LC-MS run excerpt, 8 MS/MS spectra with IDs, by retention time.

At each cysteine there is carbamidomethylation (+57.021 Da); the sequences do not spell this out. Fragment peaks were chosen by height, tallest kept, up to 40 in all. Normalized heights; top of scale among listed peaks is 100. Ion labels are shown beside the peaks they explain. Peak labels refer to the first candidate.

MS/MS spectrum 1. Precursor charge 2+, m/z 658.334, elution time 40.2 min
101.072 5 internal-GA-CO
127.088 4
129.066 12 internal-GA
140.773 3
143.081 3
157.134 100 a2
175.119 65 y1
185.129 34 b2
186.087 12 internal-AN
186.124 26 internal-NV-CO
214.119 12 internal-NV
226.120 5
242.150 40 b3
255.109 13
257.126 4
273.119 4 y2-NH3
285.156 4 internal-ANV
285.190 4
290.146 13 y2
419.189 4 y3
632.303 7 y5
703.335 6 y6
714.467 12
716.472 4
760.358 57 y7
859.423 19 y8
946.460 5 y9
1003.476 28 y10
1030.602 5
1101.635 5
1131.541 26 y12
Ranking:
#1 AIGAGSVGANVEDR 99%
Monoisotopic mass: 1314.6528 Da

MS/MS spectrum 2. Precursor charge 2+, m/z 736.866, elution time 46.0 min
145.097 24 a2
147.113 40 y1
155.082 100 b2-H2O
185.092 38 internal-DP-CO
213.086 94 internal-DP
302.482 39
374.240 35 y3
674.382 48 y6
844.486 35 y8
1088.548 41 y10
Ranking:
#1 ATDPDEGLTQANIK 90%
Monoisotopic mass: 1471.7155 Da

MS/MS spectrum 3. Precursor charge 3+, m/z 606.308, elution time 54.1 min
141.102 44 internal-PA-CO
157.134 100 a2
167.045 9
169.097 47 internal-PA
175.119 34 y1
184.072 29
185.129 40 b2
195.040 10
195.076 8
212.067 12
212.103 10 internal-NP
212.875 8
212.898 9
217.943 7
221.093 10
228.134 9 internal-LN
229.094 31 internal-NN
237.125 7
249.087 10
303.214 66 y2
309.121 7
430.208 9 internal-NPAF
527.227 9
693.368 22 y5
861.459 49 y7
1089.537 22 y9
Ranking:
#1 ALNNPAFNNPAFQDKR 90%
Monoisotopic mass: 1815.9016 Da

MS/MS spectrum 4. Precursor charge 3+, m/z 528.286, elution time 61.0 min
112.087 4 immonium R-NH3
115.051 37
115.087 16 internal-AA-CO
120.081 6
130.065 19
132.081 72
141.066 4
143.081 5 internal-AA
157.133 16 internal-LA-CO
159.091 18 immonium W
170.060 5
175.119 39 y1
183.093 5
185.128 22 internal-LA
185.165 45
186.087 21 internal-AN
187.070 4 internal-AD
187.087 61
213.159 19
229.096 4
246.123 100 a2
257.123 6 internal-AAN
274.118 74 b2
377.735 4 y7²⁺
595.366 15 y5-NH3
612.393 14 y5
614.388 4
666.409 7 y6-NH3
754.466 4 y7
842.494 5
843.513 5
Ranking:
#1 SWLAANADAAPALRR 90%
Monoisotopic mass: 1581.8376 Da

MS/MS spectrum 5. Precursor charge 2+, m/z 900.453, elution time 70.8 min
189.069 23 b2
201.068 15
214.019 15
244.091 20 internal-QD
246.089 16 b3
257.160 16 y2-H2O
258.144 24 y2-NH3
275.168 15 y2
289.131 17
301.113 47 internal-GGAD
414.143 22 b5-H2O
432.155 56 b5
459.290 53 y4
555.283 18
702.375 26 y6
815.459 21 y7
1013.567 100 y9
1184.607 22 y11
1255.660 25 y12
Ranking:
#1 MGGADLAGNPTLQDAIQK 99%
Monoisotopic mass: 1798.8883 Da

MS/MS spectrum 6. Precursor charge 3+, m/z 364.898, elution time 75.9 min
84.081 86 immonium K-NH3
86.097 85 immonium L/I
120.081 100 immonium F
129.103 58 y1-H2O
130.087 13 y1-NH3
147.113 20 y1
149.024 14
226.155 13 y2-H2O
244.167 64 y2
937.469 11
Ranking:
#1 LKVFTFLPK 90%
Monoisotopic mass: 1091.6743 Da

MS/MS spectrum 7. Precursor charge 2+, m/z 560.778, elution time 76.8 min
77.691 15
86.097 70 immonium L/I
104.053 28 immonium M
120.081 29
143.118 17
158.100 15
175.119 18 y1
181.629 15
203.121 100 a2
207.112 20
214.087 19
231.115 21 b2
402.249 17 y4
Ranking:
#1 MVMDLEGIGR 90%
Monoisotopic mass: 1119.5417 Da

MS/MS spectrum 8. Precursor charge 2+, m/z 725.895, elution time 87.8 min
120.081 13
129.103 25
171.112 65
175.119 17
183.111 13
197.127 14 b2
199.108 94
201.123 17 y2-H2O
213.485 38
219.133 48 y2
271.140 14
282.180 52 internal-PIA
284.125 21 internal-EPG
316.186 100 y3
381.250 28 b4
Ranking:
#1 VPIAVGSEPGEVPTV 90%
Monoisotopic mass: 1449.7715 Da

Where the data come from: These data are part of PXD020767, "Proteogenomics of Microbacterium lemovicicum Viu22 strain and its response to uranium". This sample is of Microbacterium sp. LEw-1055 origin. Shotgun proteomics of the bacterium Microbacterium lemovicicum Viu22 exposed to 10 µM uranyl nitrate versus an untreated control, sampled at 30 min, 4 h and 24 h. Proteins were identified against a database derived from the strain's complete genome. Sample details: strain: Viu22. The digestion used trypsin. Data acquired on Q Exactive HF.